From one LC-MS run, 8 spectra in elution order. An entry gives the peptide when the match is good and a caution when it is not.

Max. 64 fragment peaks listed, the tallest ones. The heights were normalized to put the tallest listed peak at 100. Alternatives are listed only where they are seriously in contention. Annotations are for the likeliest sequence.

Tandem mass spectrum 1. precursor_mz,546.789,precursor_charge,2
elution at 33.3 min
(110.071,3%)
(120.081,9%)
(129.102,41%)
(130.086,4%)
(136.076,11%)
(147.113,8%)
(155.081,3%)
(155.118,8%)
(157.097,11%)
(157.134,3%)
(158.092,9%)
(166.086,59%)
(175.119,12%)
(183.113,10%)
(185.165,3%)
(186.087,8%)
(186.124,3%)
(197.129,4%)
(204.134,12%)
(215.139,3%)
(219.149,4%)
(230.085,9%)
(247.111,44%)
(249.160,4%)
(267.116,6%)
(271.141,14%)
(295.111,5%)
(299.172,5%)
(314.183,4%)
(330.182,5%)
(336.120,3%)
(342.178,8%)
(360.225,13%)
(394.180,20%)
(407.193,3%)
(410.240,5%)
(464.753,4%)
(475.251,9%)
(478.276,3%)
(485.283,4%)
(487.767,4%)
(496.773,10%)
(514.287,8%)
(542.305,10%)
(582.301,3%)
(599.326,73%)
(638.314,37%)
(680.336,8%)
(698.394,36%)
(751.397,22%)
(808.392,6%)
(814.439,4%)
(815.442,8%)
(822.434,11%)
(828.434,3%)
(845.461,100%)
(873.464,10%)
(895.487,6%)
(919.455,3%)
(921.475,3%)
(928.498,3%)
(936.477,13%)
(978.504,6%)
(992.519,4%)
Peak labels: y1-H2O+ at 129.102 | y1-NH3+ at 130.086 | y1+ at 147.113 | b2-CH4SO+ at 183.113 | y2-H2O+ at 186.124 | y2+ at 204.134 | b2+ at 247.111 | y4+ at 360.225
ID: VM(+15.99)LLGDSGVGK isolated at M+1 [0.65]; alternatively anything else [0.35]

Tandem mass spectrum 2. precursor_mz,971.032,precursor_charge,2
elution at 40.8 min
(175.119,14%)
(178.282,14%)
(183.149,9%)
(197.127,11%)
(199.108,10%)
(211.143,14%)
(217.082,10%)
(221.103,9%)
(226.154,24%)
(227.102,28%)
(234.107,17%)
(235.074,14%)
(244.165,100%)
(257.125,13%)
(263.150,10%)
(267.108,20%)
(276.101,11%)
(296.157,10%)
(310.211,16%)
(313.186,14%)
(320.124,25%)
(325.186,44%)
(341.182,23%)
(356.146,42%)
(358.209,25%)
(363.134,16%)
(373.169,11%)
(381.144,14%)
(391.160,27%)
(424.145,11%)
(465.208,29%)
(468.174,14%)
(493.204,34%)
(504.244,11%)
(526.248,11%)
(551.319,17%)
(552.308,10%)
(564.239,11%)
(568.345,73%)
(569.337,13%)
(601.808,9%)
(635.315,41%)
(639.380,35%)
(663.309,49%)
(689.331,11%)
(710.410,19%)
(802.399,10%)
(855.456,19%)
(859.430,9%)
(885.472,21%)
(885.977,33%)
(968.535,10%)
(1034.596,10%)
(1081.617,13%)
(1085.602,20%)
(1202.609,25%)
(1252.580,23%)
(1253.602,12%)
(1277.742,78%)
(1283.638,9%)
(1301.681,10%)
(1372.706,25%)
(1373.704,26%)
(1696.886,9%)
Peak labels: y2-H2O+ at 226.154 | y2+ at 244.165 | int PLN at 325.186 | y3-NH3+ at 341.182 | int PEE at 356.146 | y3+ at 358.209 | int PEEH at 493.204 | b5+ at 526.248 | y5-NH3+ at 551.319 | y5+ at 568.345 | a6+ at 635.315 | y6+ at 639.380 | b6+ at 663.309 | b8+ at 859.430 | y16++ at 885.472 | y16++ isotope at 885.977 | y10+ at 1081.617 | y12+ at 1277.742 | b12+ at 1301.681 | b13+ at 1372.706 | b13+ isotope at 1373.704 | b16+ at 1696.886
ID: VAPEEHPVVLTEAPLNPK isolated at M+1 [0.90]
Chemical formula: C88H142N22O27
Monoisotopic mass: 1939.0415 Da
Share of listed intensity explained: 55%
Order not fixed by the main ion series: V1-A2, P3-E5, P7-V8, V9-E12, P14-L15, P17-K18

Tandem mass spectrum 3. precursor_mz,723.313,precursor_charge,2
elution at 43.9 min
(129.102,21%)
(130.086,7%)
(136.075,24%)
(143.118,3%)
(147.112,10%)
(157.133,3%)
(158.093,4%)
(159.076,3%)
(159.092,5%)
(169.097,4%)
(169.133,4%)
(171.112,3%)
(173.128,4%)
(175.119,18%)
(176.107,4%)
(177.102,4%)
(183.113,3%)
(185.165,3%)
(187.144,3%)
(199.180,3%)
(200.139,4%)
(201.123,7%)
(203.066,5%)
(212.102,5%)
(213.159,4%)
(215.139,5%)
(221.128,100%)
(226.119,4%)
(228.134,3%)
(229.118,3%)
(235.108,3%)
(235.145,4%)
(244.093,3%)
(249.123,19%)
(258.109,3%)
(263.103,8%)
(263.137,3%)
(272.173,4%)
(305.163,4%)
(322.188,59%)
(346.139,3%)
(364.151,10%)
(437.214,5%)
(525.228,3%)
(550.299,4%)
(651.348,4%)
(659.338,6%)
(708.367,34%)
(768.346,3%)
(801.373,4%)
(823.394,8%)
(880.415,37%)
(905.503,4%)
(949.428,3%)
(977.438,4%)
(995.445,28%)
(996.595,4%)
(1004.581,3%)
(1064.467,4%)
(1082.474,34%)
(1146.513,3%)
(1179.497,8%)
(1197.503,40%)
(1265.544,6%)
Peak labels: y1-NH3+ at 158.093 | int GT at 159.076 | y1+ at 175.119 | int TI-CO at 187.144 | int ID-CO at 201.123 | int DS at 203.066 | int TI at 215.139 | a2+ at 221.128 | int ID at 229.118 | int FD-CO at 235.108 | b2+ at 249.123 | int FD at 263.103 | y2-NH3+ at 305.163 | y2+ at 322.188 | b3-H2O+ at 346.139 | b3+ at 364.151 | y3+ at 437.214 | y4+ at 550.299 | y5+ at 651.348 | y6+ at 708.367 | y7+ at 823.394 | y8+ at 880.415 | y9-H2O+ at 977.438 | y9+ at 995.445 | y10-H2O+ at 1064.467 | y10+ at 1082.474 | y11-H2O+ at 1179.497 | y11+ at 1197.503
ID: TFDSN(+0.98)GDGTIDFR [0.99]
Chemical formula: C61H88N16O25
Monoisotopic mass: 1444.6107 Da
Share of listed intensity explained: 72%
Order not fixed by the main ion series: T1-F2

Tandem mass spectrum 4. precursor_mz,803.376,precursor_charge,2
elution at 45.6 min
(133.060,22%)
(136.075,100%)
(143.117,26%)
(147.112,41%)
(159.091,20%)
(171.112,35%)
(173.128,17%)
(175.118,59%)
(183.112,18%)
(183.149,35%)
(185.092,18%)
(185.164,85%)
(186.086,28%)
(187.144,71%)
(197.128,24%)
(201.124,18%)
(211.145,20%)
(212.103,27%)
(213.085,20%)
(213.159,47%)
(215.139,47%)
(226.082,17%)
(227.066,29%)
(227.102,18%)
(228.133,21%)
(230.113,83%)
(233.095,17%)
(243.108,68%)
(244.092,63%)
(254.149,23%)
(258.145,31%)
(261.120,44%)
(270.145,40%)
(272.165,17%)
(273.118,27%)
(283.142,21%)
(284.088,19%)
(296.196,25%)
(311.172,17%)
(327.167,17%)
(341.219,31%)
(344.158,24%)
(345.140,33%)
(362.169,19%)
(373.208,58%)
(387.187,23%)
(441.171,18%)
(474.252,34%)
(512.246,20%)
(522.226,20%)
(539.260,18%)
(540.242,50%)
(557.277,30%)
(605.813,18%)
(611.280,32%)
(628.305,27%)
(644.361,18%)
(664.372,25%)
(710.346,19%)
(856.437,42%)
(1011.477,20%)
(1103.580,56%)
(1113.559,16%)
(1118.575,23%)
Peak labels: y1+ at 133.060 | int AGG at 186.086 | int GVA at 228.133 | y2-H2O+ at 243.108 | y2-NH3+ at 244.092 | int AVS at 258.145 | y2+ at 261.120 | b3+ at 273.118 | b4+ at 344.158 | y3-NH3+ at 345.140 | y3+ at 362.169 | int SGLE at 387.187 | b6-NH3+ at 441.171 | b7-H2O+ at 539.260 | b7-NH3+ at 540.242 | b7+ at 557.277 | b8-NH3+ at 611.280 | b8+ at 628.305 | b9-NH3+ at 710.346 | b13+ at 1113.559
ID: ASNAGGVAVSGLEMTQN [0.90]
Chemical formula: C64H108N20O26S
Monoisotopic mass: 1604.7464 Da
Share of listed intensity explained: 30%
Order not fixed by the main ion series: A1-N3, G5-V7, V9-E13

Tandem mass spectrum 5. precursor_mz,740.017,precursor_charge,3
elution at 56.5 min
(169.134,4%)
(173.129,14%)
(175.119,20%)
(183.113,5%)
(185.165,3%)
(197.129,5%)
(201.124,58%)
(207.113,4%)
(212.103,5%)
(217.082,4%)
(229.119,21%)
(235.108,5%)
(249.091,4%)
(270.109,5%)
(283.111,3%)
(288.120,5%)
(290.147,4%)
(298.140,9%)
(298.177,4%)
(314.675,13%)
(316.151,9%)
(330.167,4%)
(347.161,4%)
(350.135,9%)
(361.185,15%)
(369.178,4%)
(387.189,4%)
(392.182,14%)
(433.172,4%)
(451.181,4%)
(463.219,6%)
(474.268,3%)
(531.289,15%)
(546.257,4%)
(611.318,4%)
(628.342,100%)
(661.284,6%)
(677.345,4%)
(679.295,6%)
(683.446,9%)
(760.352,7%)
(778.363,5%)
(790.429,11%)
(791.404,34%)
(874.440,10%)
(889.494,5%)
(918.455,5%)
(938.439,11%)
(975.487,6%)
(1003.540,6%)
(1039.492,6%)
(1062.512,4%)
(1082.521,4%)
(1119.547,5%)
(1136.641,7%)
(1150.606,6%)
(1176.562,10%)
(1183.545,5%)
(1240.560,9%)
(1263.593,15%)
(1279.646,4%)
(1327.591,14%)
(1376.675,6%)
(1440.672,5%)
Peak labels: y1+ at 175.119 | a2+ at 201.124 | int YA-CO at 207.113 | int N(+0.98)T at 217.082 | b2+ at 229.119 | int YA at 235.108 | int TM(+15.99) at 249.091 | int AN(+0.98)T-H2O at 270.109 | int AN(+0.98)T at 288.120 | y2+ at 290.147 | int N(+0.98)TV-H2O at 298.140 | y6++ at 314.675 | int N(+0.98)TV at 316.151 | int YAN(+0.98) at 350.135 | y3+ at 361.185 | int AN(+0.98)TV at 387.189 | b3+ at 392.182 | int YAN(+0.98)T at 451.181 | b4+ at 463.219 | y4+ at 474.268 | y5+ at 531.289 | y6-NH3+ at 611.318 | y6+ at 628.342 | b6-H2O+ at 661.284 | b6+ at 679.295 | b7-H2O+ at 760.352 | b7+ at 778.363 | y7+ at 791.404 | y8-CH4SO+ at 874.440 | y8+ at 938.439 | y9-CH4SO+ at 975.487 | y9+ at 1039.492 | y11-CH4SO+ at 1119.547 | y12-CH4SO+ at 1176.562 | y11+ at 1183.545 | y12+ at 1240.560 | y13-CH4SO+ at 1263.593 | y13+ at 1327.591 | y14-CH4SO+ at 1376.675 | y14+ at 1440.672
ID: DLYAN(+0.98)TVLSGGSTM(+15.99)YPGIADR [0.95]
Chemical formula: C95H148N24O35S
Monoisotopic mass: 2217.0260 Da
Share of listed intensity explained: 79%
Order not fixed by the main ion series: D1-L2, N5-T6, G11-S12

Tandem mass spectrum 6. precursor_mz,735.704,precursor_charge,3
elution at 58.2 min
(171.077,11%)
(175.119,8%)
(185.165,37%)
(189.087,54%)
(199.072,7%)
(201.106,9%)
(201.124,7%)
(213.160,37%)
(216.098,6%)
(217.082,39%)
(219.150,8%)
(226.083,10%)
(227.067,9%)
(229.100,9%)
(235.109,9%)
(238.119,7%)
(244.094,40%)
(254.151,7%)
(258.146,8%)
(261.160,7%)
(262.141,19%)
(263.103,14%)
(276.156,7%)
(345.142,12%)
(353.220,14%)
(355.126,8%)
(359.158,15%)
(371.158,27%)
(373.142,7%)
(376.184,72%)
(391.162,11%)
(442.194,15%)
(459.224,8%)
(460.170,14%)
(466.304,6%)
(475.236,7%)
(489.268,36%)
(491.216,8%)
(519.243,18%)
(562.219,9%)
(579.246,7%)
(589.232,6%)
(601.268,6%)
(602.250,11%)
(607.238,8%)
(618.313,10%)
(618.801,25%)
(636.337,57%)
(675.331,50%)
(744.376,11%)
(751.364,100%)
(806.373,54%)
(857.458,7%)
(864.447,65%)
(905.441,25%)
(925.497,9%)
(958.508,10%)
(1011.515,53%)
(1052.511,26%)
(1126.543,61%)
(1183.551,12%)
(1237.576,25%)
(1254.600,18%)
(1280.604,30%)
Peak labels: a2+ at 185.165 | b2+ at 213.160 | y2+ at 262.141 | int SADA at 345.142 | int PSAD at 371.158 | int PSADA at 442.194 | b5-H2O+ at 466.304 | int PMFV at 475.236 | y4+ at 519.243 | y5+ at 618.313 | y6+ at 675.331 | y7+ at 806.373 | y8+ at 905.441 | b10+ at 925.497 | y9+ at 1052.511 | y10+ at 1183.551 | y11+ at 1280.604
ID: VIISAPSADAPMFVMGVNE(+14.02)DK [0.45]; alternatively VIISAPSADAPMFVMGVNED(+14.02)K [0.40]; alternatively anything else [0.15]
The site of the modification is ambiguous.

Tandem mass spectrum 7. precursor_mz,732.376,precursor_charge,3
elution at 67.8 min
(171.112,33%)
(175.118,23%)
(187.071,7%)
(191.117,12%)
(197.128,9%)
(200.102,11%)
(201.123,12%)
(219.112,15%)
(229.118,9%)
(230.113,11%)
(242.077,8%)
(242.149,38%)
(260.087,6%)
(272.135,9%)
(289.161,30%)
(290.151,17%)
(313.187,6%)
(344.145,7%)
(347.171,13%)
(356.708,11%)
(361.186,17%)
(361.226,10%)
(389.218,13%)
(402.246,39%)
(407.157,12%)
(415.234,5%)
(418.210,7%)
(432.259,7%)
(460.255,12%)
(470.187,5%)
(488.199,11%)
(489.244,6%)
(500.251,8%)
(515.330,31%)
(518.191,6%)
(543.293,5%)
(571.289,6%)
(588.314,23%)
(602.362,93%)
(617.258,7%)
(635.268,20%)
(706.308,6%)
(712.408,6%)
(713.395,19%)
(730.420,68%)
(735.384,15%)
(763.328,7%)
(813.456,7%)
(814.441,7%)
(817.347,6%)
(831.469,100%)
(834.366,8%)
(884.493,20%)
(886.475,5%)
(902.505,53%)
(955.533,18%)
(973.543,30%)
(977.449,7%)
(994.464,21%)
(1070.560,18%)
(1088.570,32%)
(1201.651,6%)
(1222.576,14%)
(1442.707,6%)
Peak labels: b2+ at 171.112 | y1+ at 175.118 | int DA at 187.071 | int AF-CO at 191.117 | int AQ at 200.102 | int SL at 201.123 | int AF at 219.112 | int DL at 229.118 | int TQ at 230.113 | int GSD-H2O at 242.077 | b3+ at 242.149 | int GSD at 260.087 | y2-NH3+ at 272.135 | y2+ at 289.161 | int AAF at 290.151 | int DLD at 344.145 | int FAQ at 347.171 | y6-H2O++ at 356.708 | int AAFA at 361.186 | a4+ at 361.226 | b4+ at 389.218 | y3+ at 402.246 | int FGSD at 407.157 | int AFAQ at 418.210 | a5+ at 432.259 | b5+ at 460.255 | y4+ at 515.330 | b6-NH3+ at 571.289 | b6+ at 588.314 | y5+ at 602.362 | y6-H2O+ at 712.408 | y6-NH3+ at 713.395 | y6+ at 730.420 | b7+ at 735.384 | y7-H2O+ at 813.456 | y7-NH3+ at 814.441 | y7+ at 831.469 | y8-H2O+ at 884.493 | y8+ at 902.505 | y9-H2O+ at 955.533 | y9+ at 973.543 | b10+ at 994.464 | y10-H2O+ at 1070.560 | y10+ at 1088.570 | y11+ at 1201.651 | b12+ at 1222.576
ID: VAAFAQFGSDLDAATQSLLNR [0.99]
Chemical formula: C96H151N27O32
Monoisotopic mass: 2194.1018 Da
Share of listed intensity explained: 88%
Order not fixed by the main ion series: V1-A2, G8-D10

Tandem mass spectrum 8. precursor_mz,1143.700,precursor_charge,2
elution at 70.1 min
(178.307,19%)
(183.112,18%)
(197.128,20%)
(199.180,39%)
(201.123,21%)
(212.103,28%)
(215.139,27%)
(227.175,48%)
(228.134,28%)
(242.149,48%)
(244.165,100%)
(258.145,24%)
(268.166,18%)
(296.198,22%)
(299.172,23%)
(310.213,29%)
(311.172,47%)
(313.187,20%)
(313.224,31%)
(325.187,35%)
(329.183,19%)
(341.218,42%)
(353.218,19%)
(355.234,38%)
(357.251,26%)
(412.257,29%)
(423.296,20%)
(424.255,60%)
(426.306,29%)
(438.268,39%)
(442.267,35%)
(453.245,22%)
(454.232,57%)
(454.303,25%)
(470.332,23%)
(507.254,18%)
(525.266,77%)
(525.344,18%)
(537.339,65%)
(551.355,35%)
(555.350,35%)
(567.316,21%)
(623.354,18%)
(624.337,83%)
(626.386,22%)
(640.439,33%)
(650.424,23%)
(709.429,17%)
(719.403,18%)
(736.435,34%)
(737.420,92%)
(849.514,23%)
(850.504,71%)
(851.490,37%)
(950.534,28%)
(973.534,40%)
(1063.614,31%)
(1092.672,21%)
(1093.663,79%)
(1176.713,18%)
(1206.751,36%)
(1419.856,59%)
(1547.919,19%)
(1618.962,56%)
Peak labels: a2+ at 199.180 | b2+ at 227.175 | int AGV at 228.134 | int LAG at 242.149 | y2+ at 244.165 | int GVT at 258.145 | int QAV at 299.172 | int VLP at 310.213 | int IAQ at 313.187 | int AGVT at 329.183 | int LAGV at 341.218 | b4+ at 355.234 | y3+ at 357.251 | int IQAV at 412.257 | int VLLP at 423.296 | a5+ at 426.306 | int PN(+0.98)IQ at 454.232 | b5+ at 454.303 | y4+ at 470.332 | int PN(+0.98)IQA at 525.266 | b6-H2O+ at 537.339 | b6+ at 555.350 | int PN(+0.98)IQAV at 624.337 | y6+ at 640.439 | b7-H2O+ at 650.424 | b9-H2O+ at 849.514 | b9-NH3+ at 850.504 | b12-NH3+ at 1063.614 | y10+ at 1093.663 | b13-NH3+ at 1176.713 | y11+ at 1206.751 | y14+ at 1419.856 | y15+ at 1547.919 | y16+ at 1618.962
ID: LLAGVTIAQGGVLPN(+0.98)IQAVLLPK [0.70]; alternatively LLAGVTIAQGGVLPNIQ(+0.98)AVLLPK [0.30]
The site of the modification is ambiguous.

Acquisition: Protease for the digest: trypsin. The mass spectrometer was Orbitrap Fusion Lumos.